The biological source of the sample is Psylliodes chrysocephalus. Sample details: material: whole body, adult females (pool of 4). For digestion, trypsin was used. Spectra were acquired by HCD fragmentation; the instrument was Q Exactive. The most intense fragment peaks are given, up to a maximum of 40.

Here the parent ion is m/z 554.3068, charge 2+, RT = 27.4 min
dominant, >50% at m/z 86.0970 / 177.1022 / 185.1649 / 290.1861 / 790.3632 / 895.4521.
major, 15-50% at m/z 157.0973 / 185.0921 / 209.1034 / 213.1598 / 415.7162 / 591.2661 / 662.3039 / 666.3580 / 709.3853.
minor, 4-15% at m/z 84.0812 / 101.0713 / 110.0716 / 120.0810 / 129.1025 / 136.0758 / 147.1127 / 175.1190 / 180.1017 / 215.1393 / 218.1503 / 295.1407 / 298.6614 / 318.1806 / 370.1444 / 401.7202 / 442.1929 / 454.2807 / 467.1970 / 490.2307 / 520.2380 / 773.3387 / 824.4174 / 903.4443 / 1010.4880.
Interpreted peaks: y1 +K 147.11; y6 709.39; y7 +D 824.42; y8 +A 895.45; b2 +LV 213.16; y1-H2O 129.10; a2 185.16; immonium K-NH3 84.08; immonium L/I 86.10; immonium Q 101.07; immonium Y 136.08
Peptide: LVADYGQTLK
Certainty: 0.80
Next best: none
Measured neutral mass: 1106.599 Da